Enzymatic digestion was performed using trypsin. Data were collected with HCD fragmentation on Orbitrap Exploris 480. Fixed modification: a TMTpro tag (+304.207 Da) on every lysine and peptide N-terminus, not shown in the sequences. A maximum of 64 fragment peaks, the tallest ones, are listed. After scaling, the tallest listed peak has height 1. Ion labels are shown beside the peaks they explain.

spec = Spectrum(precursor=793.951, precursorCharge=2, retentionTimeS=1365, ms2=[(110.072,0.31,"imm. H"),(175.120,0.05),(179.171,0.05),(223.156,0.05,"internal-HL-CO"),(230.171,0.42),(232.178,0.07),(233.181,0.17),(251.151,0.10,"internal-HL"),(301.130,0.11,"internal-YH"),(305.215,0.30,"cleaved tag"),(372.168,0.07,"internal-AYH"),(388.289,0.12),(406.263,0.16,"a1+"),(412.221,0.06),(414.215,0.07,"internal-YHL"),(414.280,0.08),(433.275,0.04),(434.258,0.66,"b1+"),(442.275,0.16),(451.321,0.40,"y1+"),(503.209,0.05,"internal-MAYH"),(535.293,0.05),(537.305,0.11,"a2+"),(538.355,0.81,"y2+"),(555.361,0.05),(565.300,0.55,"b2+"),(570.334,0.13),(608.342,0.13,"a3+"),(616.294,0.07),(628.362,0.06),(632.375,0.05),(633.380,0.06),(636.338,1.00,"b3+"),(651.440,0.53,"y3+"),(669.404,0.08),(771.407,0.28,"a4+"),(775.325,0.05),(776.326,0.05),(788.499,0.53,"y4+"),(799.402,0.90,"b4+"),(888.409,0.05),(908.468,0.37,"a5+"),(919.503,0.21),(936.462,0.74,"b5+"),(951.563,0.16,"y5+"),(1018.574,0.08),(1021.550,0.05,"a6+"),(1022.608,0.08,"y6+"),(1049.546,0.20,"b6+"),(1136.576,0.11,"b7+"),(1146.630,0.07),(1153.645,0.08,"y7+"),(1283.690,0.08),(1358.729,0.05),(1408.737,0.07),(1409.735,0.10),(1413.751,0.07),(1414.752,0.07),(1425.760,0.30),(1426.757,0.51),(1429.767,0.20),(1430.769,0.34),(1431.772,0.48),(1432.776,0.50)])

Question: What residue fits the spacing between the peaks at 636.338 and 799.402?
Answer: Subtraction gives 163.064, which matches the residue mass of tyrosine (Y) (163.063).

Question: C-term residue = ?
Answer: Residue: lysine (K).

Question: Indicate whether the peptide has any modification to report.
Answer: None to report.

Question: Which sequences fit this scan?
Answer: {"EMAYHLSK": "99%"}

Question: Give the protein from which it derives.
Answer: 11-beta-hydroxysteroid dehydrogenase 1 (Hsd11b1, P50172), residues 49 to 56.

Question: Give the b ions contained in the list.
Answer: b1, b2, b3, b4, b5, b6 and b7.